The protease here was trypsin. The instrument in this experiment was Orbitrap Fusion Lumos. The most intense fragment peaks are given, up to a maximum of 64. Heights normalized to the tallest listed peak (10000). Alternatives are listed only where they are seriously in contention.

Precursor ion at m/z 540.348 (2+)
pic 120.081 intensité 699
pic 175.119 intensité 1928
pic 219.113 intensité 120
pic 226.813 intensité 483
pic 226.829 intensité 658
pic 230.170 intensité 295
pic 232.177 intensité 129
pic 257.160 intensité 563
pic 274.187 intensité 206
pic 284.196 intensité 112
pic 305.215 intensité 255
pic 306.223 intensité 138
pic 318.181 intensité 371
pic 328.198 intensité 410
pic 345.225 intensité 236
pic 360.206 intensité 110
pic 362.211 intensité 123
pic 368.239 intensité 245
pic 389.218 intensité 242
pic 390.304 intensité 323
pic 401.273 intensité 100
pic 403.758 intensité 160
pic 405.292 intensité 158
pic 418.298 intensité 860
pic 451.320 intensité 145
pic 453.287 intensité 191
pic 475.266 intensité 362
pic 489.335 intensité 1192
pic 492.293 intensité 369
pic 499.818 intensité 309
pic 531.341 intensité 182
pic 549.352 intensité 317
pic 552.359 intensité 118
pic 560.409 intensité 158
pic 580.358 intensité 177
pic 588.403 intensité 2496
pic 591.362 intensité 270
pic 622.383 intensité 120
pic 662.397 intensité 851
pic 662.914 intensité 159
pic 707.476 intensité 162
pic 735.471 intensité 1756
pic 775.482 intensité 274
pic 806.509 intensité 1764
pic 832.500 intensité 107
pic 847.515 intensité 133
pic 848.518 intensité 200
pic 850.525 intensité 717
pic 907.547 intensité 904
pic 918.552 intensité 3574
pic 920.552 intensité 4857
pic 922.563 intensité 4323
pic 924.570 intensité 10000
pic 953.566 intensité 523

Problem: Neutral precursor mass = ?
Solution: Subtract 1.00728 from the m/z and multiply the result by 2: 1078.681 Da.

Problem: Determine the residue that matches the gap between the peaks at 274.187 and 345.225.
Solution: The gap amounts to 71.038; the matching residue is alanine (A) at residue mass 71.037.

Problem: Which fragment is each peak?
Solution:
120.08 → F immonium
175.12 → y1
257.16 → y2-NH3
274.19 → y2
305.22 → whole tag
318.18 → int. AVF
328.20 → y3-NH3
345.23 → y3
389.22 → int. AVFA
390.30 → a1
418.30 → b1
475.27 → y4-NH3
489.34 → b2
492.29 → y4
531.34 → precursor-H2O(2+)
560.41 → a3
588.40 → b3
591.36 → y5
662.40 → y6
707.48 → a4
735.47 → b4
806.51 → b5

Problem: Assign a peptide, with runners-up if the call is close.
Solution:
  (tmtpro)-LAVFAVR 99%

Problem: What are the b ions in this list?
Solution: b1, b2, b3, b4 and b5.

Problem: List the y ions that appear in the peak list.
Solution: y1, y2, y3, y4, y5 and y6.